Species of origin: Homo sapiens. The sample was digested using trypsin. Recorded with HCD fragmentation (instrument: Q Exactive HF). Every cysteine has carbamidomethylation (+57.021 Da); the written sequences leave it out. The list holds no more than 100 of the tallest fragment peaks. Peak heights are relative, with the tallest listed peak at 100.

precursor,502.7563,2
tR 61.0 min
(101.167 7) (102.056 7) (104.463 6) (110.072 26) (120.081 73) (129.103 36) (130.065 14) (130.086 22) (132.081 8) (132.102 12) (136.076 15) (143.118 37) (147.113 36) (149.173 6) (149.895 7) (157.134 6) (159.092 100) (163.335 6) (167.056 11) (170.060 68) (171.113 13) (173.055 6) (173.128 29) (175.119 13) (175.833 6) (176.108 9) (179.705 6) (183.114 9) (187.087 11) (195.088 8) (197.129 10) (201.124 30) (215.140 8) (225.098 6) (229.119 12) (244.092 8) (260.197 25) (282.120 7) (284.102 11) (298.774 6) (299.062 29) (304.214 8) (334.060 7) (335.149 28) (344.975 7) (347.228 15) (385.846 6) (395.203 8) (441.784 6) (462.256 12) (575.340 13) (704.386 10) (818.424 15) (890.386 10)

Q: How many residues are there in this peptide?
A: The peptide is 8 residues long.

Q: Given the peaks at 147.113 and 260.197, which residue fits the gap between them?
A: The two peaks differ by 113.084; this matches leucine or isoleucine (L/I), residue mass 113.084.

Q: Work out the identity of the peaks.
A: 159.092 is immonium W, 129.103 is y1-H2O, 147.113 is y1, 260.197 is y2, 130.086 is y1-NH3, 347.228 is y3, 818.424 is y7, 575.340 is y5, 462.256 is y4, 284.102 is b2-NH3, 704.386 is y6, 102.056 is immonium E

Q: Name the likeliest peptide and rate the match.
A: {"WNELDSLK": 0.99}

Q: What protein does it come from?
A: Kinectin (KTN1, Q86UP2), residues 1012 to 1019.

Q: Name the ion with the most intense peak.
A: m/z 159.092 is identified as immonium W, representing the immonium ion of tryptophan.

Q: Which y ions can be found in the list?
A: y1, y2, y3, y4, y5, y6 and y7.